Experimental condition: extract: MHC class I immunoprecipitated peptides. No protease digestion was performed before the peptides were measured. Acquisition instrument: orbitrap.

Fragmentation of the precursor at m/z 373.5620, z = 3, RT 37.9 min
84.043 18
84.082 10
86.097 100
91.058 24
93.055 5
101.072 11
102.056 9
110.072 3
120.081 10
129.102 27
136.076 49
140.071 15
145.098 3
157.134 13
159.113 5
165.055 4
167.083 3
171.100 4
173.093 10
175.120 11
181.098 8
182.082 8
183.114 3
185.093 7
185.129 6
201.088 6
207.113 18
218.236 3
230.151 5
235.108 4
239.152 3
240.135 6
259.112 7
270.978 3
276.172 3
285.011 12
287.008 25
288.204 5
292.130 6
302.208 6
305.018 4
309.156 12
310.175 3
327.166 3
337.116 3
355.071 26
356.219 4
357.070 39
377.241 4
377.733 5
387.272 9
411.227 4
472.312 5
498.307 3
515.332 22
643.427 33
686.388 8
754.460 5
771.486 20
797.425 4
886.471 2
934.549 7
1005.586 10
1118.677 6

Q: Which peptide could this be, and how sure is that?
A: IAYQKQVIR [99%]

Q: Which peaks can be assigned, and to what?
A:
immonium K-NH3: 84.082
immonium L/I: 86.097
immonium Q: 101.072
immonium Y: 136.076
a2+: 157.134
y1+: 175.120
b2+: 185.129
int AY-CO: 207.113
int AY: 235.108
y2+: 288.204
int YQ: 292.130
y6-NH3++: 377.733
y3+: 387.272
y4-NH3+: 498.307
y4+: 515.332
y5+: 643.427
y6-NH3+: 754.460
y6+: 771.486
y7+: 934.549
y8+: 1005.586
prec+: 1118.677

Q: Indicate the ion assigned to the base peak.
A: m/z 86.097 is due to immonium L/I, that is, the immonium ion of leucine or isoleucine.

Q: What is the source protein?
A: Ubiquitin carboxyl-terminal hydrolase 48 (USP48, Q86UV5), residues 925 to 933.

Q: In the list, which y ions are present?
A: y1, y2, y3, y4, y5, y6, y7 and y8.

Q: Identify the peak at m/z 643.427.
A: m/z 643.427 is due to y5+, that is, the last 5 residues (KQVIR), charge 1+.